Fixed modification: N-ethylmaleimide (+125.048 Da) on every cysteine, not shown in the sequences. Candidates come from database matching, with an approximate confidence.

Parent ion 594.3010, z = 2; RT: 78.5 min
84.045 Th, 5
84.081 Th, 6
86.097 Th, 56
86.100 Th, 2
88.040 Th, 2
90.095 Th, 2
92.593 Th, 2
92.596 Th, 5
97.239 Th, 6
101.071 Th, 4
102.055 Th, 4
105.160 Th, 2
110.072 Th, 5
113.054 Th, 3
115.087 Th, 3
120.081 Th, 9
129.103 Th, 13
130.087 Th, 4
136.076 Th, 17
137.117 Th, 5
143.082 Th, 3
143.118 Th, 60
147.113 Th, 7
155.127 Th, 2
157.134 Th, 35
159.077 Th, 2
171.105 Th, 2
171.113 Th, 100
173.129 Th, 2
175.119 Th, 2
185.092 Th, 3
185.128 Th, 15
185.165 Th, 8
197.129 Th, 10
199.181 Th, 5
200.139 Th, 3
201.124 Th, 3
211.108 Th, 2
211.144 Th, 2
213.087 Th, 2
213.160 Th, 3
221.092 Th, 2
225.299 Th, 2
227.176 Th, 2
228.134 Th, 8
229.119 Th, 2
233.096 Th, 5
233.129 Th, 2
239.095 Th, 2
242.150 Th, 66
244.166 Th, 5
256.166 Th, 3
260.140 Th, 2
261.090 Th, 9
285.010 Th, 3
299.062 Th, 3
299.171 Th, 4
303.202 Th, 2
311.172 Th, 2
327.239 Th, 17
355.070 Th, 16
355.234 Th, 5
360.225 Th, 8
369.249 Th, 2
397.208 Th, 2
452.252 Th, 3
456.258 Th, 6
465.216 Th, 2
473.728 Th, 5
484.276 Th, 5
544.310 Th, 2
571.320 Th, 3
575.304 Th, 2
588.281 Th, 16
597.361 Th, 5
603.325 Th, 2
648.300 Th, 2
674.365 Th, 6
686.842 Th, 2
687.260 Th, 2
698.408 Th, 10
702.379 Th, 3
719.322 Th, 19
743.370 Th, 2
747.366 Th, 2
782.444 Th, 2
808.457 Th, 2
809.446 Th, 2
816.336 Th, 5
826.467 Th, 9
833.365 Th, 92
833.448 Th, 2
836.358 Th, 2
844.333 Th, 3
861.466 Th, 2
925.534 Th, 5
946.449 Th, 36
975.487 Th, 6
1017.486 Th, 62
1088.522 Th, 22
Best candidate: VAAINMCGGVK (firm)
Modified residues: only the fixed ones
Molecular formula: C50H86N14O15S2
Calculated monoisotopic mass: 1186.5839 Da
Backbone bonds with an ion: 9 of 10
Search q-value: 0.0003
Neutral mass: 1186.587 Da
Residues whose order the peaks leave open: G9-V10
Explained peaks:
immonium K-17	84.081
immonium L/I	86.097
int. AA-28	115.087
y1-18	129.103
y1-17	130.087
int. AA	143.082
a2	143.118
y1	147.113
int. AI-28	157.134
b2	171.113
int. AI	185.128
int. IN-28	200.139
int. IN	228.134
b3	242.150
int. AAI	256.166
int. AIN	299.171
y3	303.202
a4	327.239
b4	355.234
y4	360.225
b5-17	452.252
y8-17^2+	465.216
y8^2+	473.728
y5	588.281
y6	719.322
y7-17	816.336
y7	833.365
y8	946.449
y9	1017.486
y10	1088.522

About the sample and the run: organism=Drosophila melanogaster. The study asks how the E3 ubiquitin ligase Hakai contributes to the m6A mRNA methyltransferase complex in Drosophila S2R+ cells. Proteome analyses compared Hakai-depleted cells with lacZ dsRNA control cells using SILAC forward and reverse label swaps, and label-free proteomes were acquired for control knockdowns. Conditions of this sample: strain: S2R+; material: cells; silac mix: Hakai knockdown (heavy) vs lacZ control knockdown (light), forward. Cleavage enzyme: trypsin. MS instrument: Q Exactive Plus | fragmentation: HCD.